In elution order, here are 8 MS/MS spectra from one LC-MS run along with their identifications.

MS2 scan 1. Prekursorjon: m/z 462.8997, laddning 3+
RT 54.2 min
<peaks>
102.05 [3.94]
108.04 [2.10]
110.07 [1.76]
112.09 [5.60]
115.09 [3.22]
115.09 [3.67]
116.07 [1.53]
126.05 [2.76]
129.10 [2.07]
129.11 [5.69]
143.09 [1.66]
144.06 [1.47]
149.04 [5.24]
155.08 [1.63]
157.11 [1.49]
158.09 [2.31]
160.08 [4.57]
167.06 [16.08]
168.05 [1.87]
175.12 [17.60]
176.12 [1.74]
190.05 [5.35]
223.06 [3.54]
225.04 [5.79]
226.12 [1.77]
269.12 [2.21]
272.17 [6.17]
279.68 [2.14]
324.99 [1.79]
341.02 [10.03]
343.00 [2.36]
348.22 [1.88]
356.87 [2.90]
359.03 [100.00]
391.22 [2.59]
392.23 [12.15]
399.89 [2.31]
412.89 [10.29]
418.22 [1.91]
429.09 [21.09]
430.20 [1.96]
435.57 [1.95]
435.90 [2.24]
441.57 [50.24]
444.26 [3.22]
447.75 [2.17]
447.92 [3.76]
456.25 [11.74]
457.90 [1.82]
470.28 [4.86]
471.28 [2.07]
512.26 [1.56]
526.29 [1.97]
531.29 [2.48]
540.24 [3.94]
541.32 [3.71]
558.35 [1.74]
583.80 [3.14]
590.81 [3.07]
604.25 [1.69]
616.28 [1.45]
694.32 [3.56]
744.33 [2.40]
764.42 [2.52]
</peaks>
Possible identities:
#1 (ac)-M(ox)EREPGAAGVRR (90%)
Fragment matches:
175.12: y1 +R
558.35: y5
279.68: y5 2+
392.23: y8 2+ +PGA
356.87: y10 3+ +RE
399.89: y11 3+ +E
190.05: b1 +(ac)-M(ox)
604.25: b4 +ERE
157.11: y1-H2O
158.09: y1-NH3
470.28: y4-NH3
541.32: y5-NH3
447.75: y9-H2O 2+
526.29: y10-NH3 2+
590.81: y11-NH3 2+
540.24: b4-CH4SO
694.32: b6-CH4SO
441.57: p-CH4SO 3+
102.05: E immonium
112.09: R-NH3 immonium

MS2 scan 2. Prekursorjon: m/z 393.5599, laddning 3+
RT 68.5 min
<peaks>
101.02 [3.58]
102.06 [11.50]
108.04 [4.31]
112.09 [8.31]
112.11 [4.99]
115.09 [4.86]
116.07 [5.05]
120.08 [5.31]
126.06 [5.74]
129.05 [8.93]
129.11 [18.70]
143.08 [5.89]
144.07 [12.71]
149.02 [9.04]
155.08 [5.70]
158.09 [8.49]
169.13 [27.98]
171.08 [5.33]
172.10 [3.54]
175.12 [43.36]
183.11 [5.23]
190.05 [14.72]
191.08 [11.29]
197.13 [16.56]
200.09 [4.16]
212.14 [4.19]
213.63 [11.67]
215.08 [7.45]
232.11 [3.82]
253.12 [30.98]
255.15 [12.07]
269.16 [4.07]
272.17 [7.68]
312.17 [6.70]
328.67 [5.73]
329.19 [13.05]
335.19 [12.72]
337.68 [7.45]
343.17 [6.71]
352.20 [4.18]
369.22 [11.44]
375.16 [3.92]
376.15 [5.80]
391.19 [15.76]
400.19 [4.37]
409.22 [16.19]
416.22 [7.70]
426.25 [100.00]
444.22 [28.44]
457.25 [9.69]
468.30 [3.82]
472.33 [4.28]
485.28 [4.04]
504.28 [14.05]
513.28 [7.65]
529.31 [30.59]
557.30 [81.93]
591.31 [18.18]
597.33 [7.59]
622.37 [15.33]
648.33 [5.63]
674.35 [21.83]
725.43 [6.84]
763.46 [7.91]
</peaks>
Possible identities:
#1 RGETLPVPGPR (99%)
Fragment matches:
175.12: y1 +R
272.17: y2 +P
329.19: y3 +G
426.25: y4 +P
213.63: y4 2+
622.37: y6 +PV
343.17: b3 +RGE
444.22: b4 +T
557.30: b5 +L
158.09: y1-NH3
255.15: y2-NH3
312.17: y3-NH3
409.22: y4-NH3
416.22: a4
529.31: a5
155.08: internal PG
169.13: internal PV-CO
197.13: internal PV
102.06: E immonium
112.09: R-NH3 immonium

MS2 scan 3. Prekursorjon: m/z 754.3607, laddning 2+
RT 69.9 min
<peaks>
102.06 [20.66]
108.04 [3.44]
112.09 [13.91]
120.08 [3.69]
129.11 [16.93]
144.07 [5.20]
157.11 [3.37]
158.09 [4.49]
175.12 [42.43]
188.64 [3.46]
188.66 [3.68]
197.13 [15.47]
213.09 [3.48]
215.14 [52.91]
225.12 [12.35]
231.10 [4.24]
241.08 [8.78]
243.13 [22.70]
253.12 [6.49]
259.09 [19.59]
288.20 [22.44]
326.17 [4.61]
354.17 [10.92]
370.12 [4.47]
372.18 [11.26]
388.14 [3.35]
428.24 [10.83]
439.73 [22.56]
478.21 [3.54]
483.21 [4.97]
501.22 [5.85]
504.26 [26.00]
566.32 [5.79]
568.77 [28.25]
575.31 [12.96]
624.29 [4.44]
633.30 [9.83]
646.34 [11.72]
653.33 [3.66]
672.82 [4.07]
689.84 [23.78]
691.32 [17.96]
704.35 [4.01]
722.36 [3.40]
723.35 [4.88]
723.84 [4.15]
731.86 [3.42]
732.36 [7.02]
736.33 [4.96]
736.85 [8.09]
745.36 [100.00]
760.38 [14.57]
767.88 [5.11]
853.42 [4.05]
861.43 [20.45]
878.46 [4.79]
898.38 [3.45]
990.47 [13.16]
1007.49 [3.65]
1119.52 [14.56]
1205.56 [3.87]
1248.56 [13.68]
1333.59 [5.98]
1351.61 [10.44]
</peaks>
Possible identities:
#1 ELEEETNAFNRR (99%)
Fragment matches:
175.12: y1 +R
878.46: y7
439.73: y7 2+
1007.49: y8 +E
504.26: y8 2+
568.77: y9 2+ +E
633.30: y10 2+ +E
689.84: y11 2+ +L
243.13: b2 +EL
372.18: b3 +E
501.22: b4 +E
1333.59: b11
157.11: y1-H2O
158.09: y1-NH3
428.24: y3-NH3
575.31: y4-NH3
646.34: y5-NH3
760.38: y6-NH3
861.43: y7-NH3
990.47: y8-NH3
1119.52: y9-NH3
1248.56: y10-NH3
624.29: y10-H2O 2+
225.12: b2-H2O
354.17: b3-H2O
483.21: b4-H2O
898.38: b8-H2O
102.06: a1
215.14: a2
745.36: p-H2O 2+
213.09: internal ET-H2O
231.10: internal ET
241.08: internal EE-H2O
259.09: internal EE
370.12: internal EEE-H2O
388.14: internal EEE
112.09: R-NH3 immonium
120.08: F immonium

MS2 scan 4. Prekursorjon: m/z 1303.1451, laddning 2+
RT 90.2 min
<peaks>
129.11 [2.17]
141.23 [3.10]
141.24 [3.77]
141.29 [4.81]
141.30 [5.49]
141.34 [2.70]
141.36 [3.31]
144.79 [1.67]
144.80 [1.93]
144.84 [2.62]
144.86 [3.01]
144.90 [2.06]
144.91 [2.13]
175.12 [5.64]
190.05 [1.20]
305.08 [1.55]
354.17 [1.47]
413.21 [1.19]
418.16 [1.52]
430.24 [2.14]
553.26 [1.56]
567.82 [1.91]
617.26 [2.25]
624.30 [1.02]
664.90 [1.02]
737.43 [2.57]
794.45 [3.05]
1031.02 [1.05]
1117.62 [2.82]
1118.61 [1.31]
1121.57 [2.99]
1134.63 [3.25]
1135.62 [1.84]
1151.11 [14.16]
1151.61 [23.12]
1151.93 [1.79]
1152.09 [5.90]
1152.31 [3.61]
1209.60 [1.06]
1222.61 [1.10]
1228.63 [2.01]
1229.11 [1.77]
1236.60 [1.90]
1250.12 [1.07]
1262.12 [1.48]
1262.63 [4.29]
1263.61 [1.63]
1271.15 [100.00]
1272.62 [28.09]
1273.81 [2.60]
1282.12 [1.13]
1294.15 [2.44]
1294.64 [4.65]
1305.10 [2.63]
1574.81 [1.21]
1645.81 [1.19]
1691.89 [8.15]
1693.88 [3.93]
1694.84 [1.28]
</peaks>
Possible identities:
#1 (ac)-M(ox)DLQAAGAQAQGAAEPSRGPPLPSAR (90%)
Fragment matches:
175.12: y1 +R
430.24: y4 +PSA
737.43: y7 +PPL
794.45: y8 +G
1134.63: y11 +PSR
1151.11: y24 2+
190.05: b1 +(ac)-M(ox)
305.08: b2 +D
418.16: b3 +L
617.26: b5 +QA
413.21: y4-NH3
354.17: b3-CH4SO
553.26: b5-CH4SO
624.30: b6-CH4SO
1151.61: y24 2+ iso1

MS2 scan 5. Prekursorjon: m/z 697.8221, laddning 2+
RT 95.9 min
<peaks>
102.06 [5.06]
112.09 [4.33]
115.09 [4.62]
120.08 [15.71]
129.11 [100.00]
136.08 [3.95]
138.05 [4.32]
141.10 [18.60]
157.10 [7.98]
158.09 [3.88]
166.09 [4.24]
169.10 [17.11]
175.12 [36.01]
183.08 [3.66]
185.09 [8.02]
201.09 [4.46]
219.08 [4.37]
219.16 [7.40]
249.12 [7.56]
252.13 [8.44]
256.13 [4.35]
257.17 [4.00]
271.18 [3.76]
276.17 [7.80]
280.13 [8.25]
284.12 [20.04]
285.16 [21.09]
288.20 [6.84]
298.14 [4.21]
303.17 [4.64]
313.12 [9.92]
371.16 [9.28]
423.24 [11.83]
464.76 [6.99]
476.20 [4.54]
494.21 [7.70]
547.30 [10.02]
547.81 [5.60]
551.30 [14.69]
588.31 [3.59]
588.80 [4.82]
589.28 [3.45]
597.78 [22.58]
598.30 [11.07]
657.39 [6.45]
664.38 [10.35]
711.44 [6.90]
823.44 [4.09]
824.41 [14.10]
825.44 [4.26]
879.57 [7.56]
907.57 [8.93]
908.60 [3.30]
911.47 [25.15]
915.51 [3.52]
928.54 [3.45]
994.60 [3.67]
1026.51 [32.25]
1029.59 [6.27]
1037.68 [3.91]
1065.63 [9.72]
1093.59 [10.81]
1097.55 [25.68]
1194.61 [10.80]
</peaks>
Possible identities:
#1 (ac)-ASPADSC(cam)IQFTR (99%)
Fragment matches:
175.12: y1 +R
276.17: y2 +T
423.24: y3 +F
551.30: y4 +Q
664.38: y5 +I
824.41: y6 +C(cam)
597.78: y10 2+
201.09: b2 +(ac)-AS
298.14: b3 +P
158.09: y1-NH3
183.08: b2-H2O
280.13: b3-H2O
256.13: internal SPA
284.12: internal PAD
371.16: internal SPAD
112.09: R-NH3 immonium
120.08: F immonium

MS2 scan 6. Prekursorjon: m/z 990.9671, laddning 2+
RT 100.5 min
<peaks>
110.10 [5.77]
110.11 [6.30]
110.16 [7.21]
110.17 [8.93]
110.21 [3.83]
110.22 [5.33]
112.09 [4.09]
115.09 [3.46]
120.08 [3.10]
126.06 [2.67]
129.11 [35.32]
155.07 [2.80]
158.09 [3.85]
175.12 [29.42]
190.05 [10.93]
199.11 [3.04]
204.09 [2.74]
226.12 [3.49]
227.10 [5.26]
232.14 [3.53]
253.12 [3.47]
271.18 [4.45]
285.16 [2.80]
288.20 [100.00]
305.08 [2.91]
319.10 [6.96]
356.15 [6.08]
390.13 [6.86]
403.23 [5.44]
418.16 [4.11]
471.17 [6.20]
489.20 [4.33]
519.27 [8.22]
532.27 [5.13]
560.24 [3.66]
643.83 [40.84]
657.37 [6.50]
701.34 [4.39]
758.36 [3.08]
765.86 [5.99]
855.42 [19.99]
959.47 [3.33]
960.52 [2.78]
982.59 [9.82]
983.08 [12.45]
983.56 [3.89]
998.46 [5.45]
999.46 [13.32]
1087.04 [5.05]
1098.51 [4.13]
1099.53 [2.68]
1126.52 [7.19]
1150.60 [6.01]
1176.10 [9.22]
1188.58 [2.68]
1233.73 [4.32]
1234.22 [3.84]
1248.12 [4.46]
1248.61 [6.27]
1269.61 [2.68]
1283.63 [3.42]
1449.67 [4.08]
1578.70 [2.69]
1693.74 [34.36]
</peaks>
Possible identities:
#1 (pyro)-QLPEEDFRQPPEEDLR (99%)
Fragment matches:
175.12: y1 +R
288.20: y2 +L
403.23: y3 +D
532.27: y4 +E
758.36: y6 +PE
855.42: y7 +P
643.83: y10 2+ +FRQ
701.34: y11 2+ +D
765.86: y12 2+ +E
998.46: b8
1126.52: b9 +Q
1449.67: b12 +PPE
1578.70: b13 +E
1693.74: b14 +D
158.09: y1-NH3
271.18: y2-NH3
199.11: internal PE-CO
226.12: internal QP
227.10: internal PE
356.15: internal PEE
471.17: internal PEED
112.09: R-NH3 immonium
120.08: F immonium

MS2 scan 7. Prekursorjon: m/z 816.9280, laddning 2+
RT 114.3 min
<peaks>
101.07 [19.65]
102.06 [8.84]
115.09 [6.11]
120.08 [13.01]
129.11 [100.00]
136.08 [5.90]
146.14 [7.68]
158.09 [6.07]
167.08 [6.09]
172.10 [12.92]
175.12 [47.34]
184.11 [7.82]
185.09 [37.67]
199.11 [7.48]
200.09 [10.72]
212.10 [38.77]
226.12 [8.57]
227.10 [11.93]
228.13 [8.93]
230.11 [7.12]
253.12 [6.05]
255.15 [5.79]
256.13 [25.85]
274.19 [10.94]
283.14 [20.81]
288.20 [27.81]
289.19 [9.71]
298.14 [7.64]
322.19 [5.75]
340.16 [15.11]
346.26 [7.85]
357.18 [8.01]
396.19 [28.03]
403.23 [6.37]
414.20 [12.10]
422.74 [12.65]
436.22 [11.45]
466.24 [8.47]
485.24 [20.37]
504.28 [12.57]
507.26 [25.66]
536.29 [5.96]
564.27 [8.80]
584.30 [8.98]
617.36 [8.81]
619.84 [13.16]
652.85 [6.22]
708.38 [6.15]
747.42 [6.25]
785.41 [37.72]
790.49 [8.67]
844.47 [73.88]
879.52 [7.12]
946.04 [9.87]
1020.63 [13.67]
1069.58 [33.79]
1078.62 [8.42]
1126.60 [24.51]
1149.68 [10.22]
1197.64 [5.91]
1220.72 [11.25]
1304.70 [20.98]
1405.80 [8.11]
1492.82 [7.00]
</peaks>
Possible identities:
#1 (pyro)-QLPNAGPGAPPALGFSR (90%)
Fragment matches:
175.12: y1 +R
466.24: y4 +GFS
747.42: y7 +PAL
844.47: y8 +P
422.74: y8 2+
1069.58: y11 +PGA
1126.60: y12 +G
1197.64: y13 +A
436.22: b4
507.26: b5 +A
564.27: b6 +G
158.09: y1-NH3
536.29: a6
212.10: internal GPG
226.12: internal AGP
283.14: internal PNA
340.16: internal PNAG
101.07: Q immonium
120.08: F immonium

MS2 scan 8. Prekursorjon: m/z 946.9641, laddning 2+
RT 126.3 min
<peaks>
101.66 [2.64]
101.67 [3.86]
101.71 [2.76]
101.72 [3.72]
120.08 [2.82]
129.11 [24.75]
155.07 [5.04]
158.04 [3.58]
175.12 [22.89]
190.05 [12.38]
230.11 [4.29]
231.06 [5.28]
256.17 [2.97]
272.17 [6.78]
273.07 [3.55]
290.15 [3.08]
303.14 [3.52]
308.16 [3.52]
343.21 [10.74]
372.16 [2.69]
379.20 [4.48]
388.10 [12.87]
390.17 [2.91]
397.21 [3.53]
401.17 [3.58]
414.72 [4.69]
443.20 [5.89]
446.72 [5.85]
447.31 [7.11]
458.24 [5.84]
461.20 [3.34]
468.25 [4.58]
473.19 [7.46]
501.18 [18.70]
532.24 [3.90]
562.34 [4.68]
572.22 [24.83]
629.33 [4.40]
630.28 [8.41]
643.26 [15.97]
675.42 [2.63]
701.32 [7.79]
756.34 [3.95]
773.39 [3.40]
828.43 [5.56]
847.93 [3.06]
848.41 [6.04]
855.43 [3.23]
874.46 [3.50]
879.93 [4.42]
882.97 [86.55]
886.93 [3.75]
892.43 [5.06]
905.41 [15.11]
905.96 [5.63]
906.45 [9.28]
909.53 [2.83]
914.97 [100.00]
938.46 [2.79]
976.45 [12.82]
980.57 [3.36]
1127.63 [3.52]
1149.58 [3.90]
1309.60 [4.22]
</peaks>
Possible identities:
#1 (ac)-M(ox)ISAAQLLDELM(ox)GRDR (90%)
Fragment matches:
175.12: y1 +R
290.15: y2 +D
892.43: y7
190.05: b1 +(ac)-M(ox)
303.14: b2 +I
390.17: b3 +S
461.20: b4 +A
532.24: b5 +A
773.39: b7 +QL
828.43: y7-CH4SO
372.16: b3-H2O
397.21: b4-CH4SO
443.20: b4-H2O
468.25: b5-CH4SO
914.97: p-CH4SO 2+

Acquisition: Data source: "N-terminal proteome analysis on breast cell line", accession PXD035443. organism=Homo sapiens. Recorded for this sample: material: cells; extract: N-terminal peptide enrichment; fraction: high-pH reversed-phase fraction 04. The protease here was trypsin. The measurements used Q Exactive as the mass spectrometer and HCD for fragmentation.